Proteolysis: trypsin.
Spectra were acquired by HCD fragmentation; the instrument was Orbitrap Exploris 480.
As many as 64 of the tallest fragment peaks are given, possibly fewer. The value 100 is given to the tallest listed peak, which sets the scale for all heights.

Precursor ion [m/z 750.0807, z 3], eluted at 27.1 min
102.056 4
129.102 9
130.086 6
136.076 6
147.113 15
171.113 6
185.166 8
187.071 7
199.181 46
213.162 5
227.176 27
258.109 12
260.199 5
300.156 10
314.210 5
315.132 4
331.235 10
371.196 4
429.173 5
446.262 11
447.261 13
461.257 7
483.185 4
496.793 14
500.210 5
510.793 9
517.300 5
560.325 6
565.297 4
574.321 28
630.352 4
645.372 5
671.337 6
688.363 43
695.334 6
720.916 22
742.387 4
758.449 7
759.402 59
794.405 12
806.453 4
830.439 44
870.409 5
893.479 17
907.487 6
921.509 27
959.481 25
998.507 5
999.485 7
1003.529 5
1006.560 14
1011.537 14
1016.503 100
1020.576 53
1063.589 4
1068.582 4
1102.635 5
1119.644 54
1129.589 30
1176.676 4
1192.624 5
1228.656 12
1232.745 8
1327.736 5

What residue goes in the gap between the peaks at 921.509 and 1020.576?
The peaks are 99.067 apart, matching valine (V) with residue mass 99.068.

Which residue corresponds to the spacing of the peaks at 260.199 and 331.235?
A residue mass of 71.037, that of alanine (A), matches the observed gap of 71.036.

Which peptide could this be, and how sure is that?
ILSTTNKYVVIGEAANGADAIK
Chance of being right: 0.99

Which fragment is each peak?
102.056 (imm E), 129.102 (y1-H2O), 130.086 (y1-NH3), 136.076 (imm Y), 147.113 (y1), 171.113 (internal-IG), 185.166 (internal-VI-CO), 187.071 (internal-GE), 199.181 (a2), 213.162 (internal-VI), 227.176 (b2), 258.109 (internal-GEA), 260.199 (y2), 300.156 (internal-IGE), 314.210 (b3), 315.132 (internal-GADA), 331.235 (y3), 371.196 (y8-H2O^2), 446.262 (y4), 461.257 (b8^2), 510.793 (b9^2), 517.300 (y5), 560.325 (b10^2), 565.297 (y12^2), 574.321 (y6), 630.352 (b6), 645.372 (b12^2), 671.337 (y7-NH3), 688.363 (y7), 758.449 (b7), 759.402 (y8), 830.439 (y9), 893.479 (b18-NH3^2), 921.509 (b8), 959.481 (y10), 999.485 (y11-NH3), 1011.537 (y20^2), 1016.503 (y11), 1020.576 (b9), 1119.644 (b10), 1129.589 (y12), 1228.656 (y13), 1327.736 (y14)

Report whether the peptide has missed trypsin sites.
Yes, 1; the enzyme did not cut after K7.

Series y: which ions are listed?
y1, y2, y3, y4, y5, y6, y7, y8, y9, y10, y11, y12, y13, y14 and y20.